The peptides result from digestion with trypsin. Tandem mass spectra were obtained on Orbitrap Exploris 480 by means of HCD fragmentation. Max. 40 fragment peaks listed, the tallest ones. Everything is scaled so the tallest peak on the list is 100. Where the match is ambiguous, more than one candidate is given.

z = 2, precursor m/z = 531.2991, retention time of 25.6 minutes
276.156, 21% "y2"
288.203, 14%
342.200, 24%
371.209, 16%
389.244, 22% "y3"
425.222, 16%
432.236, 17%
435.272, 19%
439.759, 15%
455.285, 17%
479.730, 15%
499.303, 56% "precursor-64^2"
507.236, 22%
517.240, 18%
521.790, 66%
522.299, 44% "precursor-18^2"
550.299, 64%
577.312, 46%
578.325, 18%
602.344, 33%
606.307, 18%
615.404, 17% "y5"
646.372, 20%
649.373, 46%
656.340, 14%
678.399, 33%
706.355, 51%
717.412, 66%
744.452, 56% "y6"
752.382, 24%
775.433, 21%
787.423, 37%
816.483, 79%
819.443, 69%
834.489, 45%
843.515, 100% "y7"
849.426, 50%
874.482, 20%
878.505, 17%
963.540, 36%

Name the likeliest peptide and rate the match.
AM[Oxidation]VELLIEK
Chance of being right: 99%

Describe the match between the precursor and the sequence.
Expected m/z 531.2992; deviation -0.2 ppm.

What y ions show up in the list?
y2, y3, y5, y6 and y7.